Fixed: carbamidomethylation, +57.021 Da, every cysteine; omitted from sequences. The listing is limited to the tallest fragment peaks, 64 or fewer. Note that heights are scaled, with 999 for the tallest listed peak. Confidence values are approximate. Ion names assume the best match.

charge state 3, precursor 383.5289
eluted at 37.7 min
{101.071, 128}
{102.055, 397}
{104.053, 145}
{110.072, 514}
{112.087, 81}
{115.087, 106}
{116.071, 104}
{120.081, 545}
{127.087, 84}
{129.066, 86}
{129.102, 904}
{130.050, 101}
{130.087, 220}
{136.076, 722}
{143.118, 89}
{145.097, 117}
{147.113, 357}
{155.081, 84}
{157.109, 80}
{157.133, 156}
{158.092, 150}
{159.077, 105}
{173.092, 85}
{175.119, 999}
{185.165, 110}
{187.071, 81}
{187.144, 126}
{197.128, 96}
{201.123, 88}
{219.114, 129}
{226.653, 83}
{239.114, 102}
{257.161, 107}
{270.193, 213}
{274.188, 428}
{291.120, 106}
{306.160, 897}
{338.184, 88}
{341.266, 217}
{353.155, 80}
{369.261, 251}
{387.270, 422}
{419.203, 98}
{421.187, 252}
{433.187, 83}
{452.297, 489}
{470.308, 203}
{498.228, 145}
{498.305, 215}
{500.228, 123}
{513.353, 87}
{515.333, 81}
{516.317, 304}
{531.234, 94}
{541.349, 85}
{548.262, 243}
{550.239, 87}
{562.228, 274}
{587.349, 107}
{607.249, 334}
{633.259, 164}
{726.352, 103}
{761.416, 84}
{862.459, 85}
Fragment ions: y1 +R at 175.119, y2 +V at 274.188, y3 +L at 387.270, y4 +E at 516.317, y5 +A at 587.349, b3 +M[Oxidation]RE at 433.187, b4 +E at 562.228, b5 +A at 633.259, y1-H2O at 157.109, y1-NH3 at 158.092, y2-NH3 at 257.161, y3-H2O at 369.261, y4-H2O at 498.305, b4-CH4SO at 498.228, Imm-E at 102.055, Imm-M at 104.053, Imm-R-NH3 at 112.087
First choice: M[Oxidation]REEAELVR, very strong
Modified residues: oxidation on M1
Calculated monoisotopic mass: 1147.5656 Da
Share of listed intensity explained: 32%
Backbone bonds with an ion: 6 of 8
Residues whose order the peaks leave open: M1-E3

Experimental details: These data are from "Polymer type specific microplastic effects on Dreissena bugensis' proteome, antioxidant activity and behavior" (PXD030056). Species sampled: Dreissena rostriformis bugensis. The sample: material: digestive gland. Peptides were generated by digestion with trypsin. Instrument for these spectra: Q Exactive HF-X.